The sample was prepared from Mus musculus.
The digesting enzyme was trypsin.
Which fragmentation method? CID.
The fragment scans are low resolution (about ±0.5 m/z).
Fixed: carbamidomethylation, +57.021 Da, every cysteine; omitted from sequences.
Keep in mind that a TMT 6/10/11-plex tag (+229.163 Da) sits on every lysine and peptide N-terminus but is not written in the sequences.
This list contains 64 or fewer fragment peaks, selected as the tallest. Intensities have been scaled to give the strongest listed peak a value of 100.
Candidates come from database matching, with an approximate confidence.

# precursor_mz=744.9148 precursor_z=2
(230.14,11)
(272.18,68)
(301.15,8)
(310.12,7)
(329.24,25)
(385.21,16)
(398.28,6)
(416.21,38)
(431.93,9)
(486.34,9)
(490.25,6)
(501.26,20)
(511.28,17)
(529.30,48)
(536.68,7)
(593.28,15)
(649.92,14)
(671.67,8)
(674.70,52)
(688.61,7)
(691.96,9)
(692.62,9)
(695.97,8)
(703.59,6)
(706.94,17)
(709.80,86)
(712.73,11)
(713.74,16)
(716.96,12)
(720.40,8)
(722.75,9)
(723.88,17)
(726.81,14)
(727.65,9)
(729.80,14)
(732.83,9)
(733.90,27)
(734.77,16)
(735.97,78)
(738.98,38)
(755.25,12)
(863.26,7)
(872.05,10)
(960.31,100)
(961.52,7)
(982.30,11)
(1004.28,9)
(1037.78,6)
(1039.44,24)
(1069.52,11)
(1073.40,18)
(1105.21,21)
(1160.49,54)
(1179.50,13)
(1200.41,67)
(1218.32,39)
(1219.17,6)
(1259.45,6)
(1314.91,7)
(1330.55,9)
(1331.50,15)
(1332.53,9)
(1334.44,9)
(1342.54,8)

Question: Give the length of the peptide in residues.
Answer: 12 amino acid residues.

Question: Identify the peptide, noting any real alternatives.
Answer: VSIPENLSSGTR (confident)

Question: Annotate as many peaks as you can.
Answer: a1 (301.15), b1 (329.24), b2-H2O (398.28), b2 (416.21), y5-NH3 (490.25), a3 (501.26), b3-H2O (511.28), b3 (529.30), prec-H2O^2+ (735.97), b5 (755.25), y8 (863.26), y9 (960.31), b8 (1069.52), y10 (1073.40), y11 (1160.49)